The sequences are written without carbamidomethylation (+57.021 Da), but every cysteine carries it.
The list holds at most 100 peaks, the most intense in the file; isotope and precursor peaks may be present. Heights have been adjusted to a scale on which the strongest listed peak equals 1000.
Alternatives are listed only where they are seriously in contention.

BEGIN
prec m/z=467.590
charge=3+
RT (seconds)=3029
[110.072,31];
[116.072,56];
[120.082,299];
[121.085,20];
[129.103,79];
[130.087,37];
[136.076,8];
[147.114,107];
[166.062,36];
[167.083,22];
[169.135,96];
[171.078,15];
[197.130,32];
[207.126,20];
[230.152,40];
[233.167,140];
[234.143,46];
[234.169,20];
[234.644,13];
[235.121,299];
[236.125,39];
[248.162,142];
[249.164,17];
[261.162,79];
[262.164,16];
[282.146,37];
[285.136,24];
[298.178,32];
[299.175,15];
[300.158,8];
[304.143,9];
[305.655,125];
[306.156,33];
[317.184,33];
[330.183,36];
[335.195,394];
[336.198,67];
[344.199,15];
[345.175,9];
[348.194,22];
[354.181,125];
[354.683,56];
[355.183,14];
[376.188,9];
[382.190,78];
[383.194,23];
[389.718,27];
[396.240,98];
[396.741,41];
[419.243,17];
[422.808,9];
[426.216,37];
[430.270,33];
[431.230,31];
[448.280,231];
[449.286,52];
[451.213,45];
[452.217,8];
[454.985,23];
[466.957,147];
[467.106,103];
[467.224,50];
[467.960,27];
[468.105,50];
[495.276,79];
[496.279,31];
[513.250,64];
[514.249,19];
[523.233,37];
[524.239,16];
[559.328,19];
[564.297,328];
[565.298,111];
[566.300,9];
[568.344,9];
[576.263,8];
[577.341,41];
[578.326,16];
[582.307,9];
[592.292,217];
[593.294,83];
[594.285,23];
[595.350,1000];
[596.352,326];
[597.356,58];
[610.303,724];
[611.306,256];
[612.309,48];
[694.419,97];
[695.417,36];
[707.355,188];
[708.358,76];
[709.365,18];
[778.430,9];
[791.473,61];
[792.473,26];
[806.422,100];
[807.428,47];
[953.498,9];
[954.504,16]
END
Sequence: PHFLDPVFLSTK, 99%
Share of listed intensity explained: 83% | Protein match: Arrestin domain-containing protein 1 (ARRDC1, Q8N5I2) | Protein's organism: Homo sapiens | Order not shown by the fragments: P1-H2
Fragment matches: 147.114 y1 +K; 248.162 y2 +T; 335.195 y3 +S; 448.280 y4 +L; 595.350 y5 +F; 298.178 y5++; 694.419 y6 +V; 791.473 y7 +P; 396.240 y7++; 235.121 b2 +PH; 382.190 b3 +F; 495.276 b4 +L; 610.303 b5 +D; 305.655 b5++; 707.355 b6 +P; 354.181 b6++; 806.422 b7 +V; 953.498 b8 +F; 129.103 y1-H2O; 130.087 y1-NH3; 230.152 y2-H2O; 116.072 y2-NH3++; 317.184 y3-H2O; 430.270 y4-H2O; 577.341 y5-H2O; 578.326 y5-NH3; 592.292 b5-H2O; 345.175 b6-H2O++; 207.126 a2; 582.307 a5; 778.430 a7; 169.135 internal PV-CO; 197.130 internal PV; 233.167 internal FL-CO; 261.162 internal FL; 285.136 internal HF; 330.183 internal FLS-H2O; 344.199 internal PVF; 348.194 internal FLS; 376.188 internal FLD; 513.250 internal HFLD; 110.072 immonium H; 120.082 immonium F; 121.085 immonium F 13C; 234.169 internal FL-CO 13C; 236.125 b2 13C; 249.164 y2 13C; 262.164 internal FL 13C; 306.156 b5++ 13C; 336.198 y3 13C; 354.683 b6++ 13C; 355.183 b6++ 13C2; 383.194 b3 13C; 396.741 y7++ 13C; 449.286 y4 13C; 496.279 b4 13C; 514.249 internal HFLD 13C; 593.294 b5-H2O 13C; 596.352 y5 13C; 597.356 y5 13C2; 611.306 b5 13C; 612.309 b5 13C2; 695.417 y6 13C; 708.358 b6 13C; 709.365 b6 13C2; 792.473 y7 13C; 807.428 b7 13C

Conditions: Biological source: Homo sapiens. These are HCD spectra.